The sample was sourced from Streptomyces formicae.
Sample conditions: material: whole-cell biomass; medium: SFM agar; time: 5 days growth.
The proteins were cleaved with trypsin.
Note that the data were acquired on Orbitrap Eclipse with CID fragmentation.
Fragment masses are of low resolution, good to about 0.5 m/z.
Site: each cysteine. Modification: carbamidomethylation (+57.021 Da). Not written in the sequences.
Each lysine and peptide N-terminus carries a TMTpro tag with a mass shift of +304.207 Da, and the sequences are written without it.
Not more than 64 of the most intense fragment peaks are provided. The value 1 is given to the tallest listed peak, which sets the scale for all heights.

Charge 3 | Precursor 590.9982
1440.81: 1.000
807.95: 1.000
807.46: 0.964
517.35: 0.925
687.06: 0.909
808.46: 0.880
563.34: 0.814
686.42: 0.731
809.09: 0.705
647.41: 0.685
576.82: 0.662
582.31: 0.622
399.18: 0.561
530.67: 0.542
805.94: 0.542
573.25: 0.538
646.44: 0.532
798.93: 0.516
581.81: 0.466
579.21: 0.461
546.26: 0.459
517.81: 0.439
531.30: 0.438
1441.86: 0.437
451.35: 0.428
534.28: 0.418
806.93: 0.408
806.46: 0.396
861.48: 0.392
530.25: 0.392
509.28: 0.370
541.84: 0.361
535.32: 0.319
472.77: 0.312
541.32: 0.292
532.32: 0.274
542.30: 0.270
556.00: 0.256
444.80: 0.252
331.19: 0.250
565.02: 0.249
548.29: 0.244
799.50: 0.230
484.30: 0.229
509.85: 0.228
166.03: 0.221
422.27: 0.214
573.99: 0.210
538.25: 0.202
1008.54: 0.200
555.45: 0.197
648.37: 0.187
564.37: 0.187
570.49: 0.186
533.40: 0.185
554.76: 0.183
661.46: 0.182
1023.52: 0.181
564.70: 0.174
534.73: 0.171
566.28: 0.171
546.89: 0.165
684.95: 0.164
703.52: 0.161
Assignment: VLEGTGFVFADRR (confident, 99%)
Formula: C74[13C]7H128N20[15N]2O22; Calculated mass: 1769.9749 Da; Residues whose order the peaks leave open: V1-E3, V8-D11
Marked peaks: y(2) at 331.19, b(6)-H2O^2+ at 422.27, y(8)^2+ at 484.30, y(4) or b(2) at 517.35, y(9)^2+ at 534.73, y(10)^2+ at 563.34, b(3) at 646.44, b(4) at 703.52, b(12)^2+ at 798.93, b(6) at 861.48, b(7) at 1008.54, b(11) at 1440.81, b(11) isotope at 1441.86